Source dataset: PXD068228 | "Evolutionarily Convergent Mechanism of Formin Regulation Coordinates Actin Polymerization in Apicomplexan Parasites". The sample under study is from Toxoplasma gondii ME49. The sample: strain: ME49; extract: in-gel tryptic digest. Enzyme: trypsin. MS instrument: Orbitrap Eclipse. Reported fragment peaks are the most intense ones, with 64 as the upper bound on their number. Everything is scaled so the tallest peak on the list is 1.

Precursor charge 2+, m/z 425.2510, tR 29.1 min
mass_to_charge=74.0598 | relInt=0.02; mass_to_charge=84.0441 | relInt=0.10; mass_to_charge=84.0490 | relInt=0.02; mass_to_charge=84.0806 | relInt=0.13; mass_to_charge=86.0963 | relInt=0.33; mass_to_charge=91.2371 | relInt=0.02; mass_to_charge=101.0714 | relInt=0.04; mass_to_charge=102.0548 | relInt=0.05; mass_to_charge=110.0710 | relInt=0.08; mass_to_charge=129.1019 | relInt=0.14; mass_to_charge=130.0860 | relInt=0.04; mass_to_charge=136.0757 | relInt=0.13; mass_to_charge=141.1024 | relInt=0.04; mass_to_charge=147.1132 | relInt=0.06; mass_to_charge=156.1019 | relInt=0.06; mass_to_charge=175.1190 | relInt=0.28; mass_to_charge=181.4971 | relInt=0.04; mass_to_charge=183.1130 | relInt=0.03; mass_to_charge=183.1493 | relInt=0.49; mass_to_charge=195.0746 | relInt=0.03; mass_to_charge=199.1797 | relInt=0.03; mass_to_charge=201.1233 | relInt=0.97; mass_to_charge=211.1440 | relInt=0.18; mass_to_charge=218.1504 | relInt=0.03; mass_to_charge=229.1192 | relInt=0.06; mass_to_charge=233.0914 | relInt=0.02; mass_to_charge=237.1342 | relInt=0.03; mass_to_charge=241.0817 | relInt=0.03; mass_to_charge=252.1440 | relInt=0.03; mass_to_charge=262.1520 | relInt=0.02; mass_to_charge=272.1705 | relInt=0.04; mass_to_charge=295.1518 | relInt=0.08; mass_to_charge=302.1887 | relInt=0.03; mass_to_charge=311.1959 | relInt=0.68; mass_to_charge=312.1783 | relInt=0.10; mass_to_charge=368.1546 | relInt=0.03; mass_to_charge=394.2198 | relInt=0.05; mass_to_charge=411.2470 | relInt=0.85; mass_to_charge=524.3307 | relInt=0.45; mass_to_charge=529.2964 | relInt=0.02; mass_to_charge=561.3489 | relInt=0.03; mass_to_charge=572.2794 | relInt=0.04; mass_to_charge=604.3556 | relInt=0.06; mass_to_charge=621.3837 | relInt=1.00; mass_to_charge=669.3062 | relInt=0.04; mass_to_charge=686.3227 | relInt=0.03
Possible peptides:
1) DIPIVHR: confident
Precursor mass error: +0.7 ppm; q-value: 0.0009; Protein: Signal peptidase complex catalytic subunit SEC11 (TGME49_280740, A0A125YQA1)
Interpreted peaks: 621.3837 = y5+, 201.1233 = a2+, 411.2470 = y3+, 311.1959 = y5++, 183.1493 = internal IP-CO, 524.3307 = y4+, 86.0963 = Imm-L/I, 175.1190 = y1+, 211.1440 = internal IP, 312.1783 = y2+, 110.0710 = Imm-H, 295.1518 = y2-NH3+, 604.3556 = y5-NH3+, 229.1192 = b2+, 394.2198 = y3-NH3+, 237.1342 = internal VH